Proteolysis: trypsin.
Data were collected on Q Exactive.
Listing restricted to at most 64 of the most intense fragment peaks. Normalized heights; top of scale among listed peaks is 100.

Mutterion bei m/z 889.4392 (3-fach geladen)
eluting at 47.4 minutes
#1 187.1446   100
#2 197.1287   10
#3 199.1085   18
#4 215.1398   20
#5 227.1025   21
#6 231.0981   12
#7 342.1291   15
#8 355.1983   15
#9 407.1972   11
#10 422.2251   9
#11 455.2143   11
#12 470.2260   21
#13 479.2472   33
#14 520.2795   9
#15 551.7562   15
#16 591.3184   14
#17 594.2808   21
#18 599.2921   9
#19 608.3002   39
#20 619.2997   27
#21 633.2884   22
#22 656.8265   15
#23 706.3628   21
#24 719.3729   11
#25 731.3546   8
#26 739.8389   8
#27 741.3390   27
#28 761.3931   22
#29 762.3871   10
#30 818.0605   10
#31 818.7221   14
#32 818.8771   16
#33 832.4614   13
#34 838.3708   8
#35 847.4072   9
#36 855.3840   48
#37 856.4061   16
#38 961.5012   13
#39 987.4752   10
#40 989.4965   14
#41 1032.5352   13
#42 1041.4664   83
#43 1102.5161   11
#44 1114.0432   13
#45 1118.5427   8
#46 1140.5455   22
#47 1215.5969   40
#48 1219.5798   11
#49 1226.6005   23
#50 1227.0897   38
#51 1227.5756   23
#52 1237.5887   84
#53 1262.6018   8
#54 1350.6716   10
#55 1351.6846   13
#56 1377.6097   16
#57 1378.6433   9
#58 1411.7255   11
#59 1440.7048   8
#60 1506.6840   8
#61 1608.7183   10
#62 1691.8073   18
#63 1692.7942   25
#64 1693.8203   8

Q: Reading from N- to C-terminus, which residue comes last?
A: Residue: lysine (K).

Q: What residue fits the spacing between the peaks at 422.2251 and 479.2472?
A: The interval measures 57.0221 and matches glycine (G), residue mass 57.0215.

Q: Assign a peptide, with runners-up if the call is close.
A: TLPEKDYKPEDLPVWNFDGSSTK
Posterior probability: 99%

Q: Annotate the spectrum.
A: 187.1446: a2 | 197.1287: b2-H2O | 199.1085: int PE-CO | 215.1398: b2 | 227.1025: int PE | 342.1291: int PED | 355.1983: int PEK | 422.2251: y4 | 455.2143: int PEDL | 470.2260: int PEKD | 479.2472: y5 | 594.2808: y6 | 619.2997: y11(2+) | 633.2884: int PEKDY | 706.3628: b12-H2O(2+) | 741.3390: y7 | 818.0605: y21(3+) | 838.3708: y8-NH3 | 847.4072: b7 | 855.3840: y8 | 1041.4664: y9 | 1114.0432: b19-H2O(2+) | 1140.5455: y10 | 1219.5798: y11-H2O | 1226.6005: y21(2+) | 1237.5887: y11 | 1350.6716: y12 | 1351.6846: y12 M+1 | 1411.7255: b12-H2O | 1691.8073: y15